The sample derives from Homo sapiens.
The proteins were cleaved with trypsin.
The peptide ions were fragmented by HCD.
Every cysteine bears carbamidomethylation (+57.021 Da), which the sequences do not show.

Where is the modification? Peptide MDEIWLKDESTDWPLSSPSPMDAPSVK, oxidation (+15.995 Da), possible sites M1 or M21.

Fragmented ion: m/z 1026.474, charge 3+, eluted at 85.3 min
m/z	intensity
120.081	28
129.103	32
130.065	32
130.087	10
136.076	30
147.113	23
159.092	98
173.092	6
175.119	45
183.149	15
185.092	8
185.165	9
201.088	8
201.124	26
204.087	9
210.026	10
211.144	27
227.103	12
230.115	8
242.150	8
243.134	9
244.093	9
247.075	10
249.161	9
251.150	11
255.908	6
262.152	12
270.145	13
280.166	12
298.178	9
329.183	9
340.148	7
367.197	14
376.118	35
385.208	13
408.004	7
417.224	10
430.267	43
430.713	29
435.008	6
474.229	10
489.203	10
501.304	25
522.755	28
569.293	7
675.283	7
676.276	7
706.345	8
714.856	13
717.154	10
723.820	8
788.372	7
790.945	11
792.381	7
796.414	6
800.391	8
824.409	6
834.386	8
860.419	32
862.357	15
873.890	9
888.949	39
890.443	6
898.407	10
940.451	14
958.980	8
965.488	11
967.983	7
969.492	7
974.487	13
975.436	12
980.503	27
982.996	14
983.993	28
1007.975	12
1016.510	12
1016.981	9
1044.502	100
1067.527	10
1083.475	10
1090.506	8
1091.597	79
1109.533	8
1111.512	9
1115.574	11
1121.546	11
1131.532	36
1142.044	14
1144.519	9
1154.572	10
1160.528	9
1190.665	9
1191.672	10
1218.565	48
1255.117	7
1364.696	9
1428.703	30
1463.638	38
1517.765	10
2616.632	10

Ion evidence (y10 at 1044.502, y12 at 1218.565 and b12 at 1463.638) fits M21, not M1. The answer is M21, corresponding to MDEIWLKDESTDWPLSSPSPM[Oxidation]DAPSVK.

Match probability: 99%
Marked peaks: y10 (1044.50), imm(W) (159.09), y12 (1218.57), y4 (430.27), b12 (1463.64), y11 (1131.53), b3 (376.12), y8 (860.42), y1-H2O (129.10), y14 (1428.70), y8++ (430.71), y10++ (522.76), y10-CH4SO (980.50), PL internal (211.14), LS internal (201.12), y5 (501.30), y1 (147.11), PL-CO internal (183.15), y14++ (714.86), PLSS internal (385.21), PLS-H2O internal (280.17), b2 (247.08), y1-NH3 (130.09), b4 (489.20), y9++ (474.23), y12-CH4SO (1154.57), b9 (1160.53), b14++ (873.89), PLS internal (298.18), EI internal (243.13), y5-H2O++ (242.15), SP internal (185.09), y14-NH3++ (706.35), b5 (675.28), b6 (788.37), PLSSPS internal (569.29)